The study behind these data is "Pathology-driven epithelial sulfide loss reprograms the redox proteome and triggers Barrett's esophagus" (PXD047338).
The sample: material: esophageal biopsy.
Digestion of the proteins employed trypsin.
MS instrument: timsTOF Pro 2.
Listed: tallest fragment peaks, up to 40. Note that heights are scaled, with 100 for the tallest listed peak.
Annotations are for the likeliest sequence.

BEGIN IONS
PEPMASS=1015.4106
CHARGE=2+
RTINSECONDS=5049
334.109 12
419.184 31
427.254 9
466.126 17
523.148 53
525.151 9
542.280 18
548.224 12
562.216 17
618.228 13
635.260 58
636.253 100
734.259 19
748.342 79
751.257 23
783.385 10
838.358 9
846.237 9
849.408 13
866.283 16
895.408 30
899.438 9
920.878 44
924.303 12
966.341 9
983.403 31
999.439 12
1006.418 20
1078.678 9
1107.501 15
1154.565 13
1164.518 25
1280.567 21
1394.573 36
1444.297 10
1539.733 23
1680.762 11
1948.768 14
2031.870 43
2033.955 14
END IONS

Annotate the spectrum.
419.184 -> y_3 | 466.126 -> b_3 | 523.148 -> b_4 | 548.224 -> y_4 | 618.228 -> b_5-18 | 635.260 -> y_5 | 748.342 -> y_6 | 751.257 -> b_6 | 838.358 -> y_15-18(2+) | 866.283 -> b_7 | 895.408 -> y_7 | 920.878 -> y_16(2+) | 983.403 -> precursor-64(2+) | 1107.501 -> y_9 | 1164.518 -> y_10 | 1394.573 -> y_12

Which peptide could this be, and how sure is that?
[+42.0106]-M[+15.9949]M[+15.9949]EGLDDGPDFLSEEDR (90%)

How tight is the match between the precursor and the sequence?
Error +6.8 ppm vs. calculated m/z 1015.4037.

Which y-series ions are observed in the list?
y3, y4, y5, y6, y7, y9, y10, y12 and y16.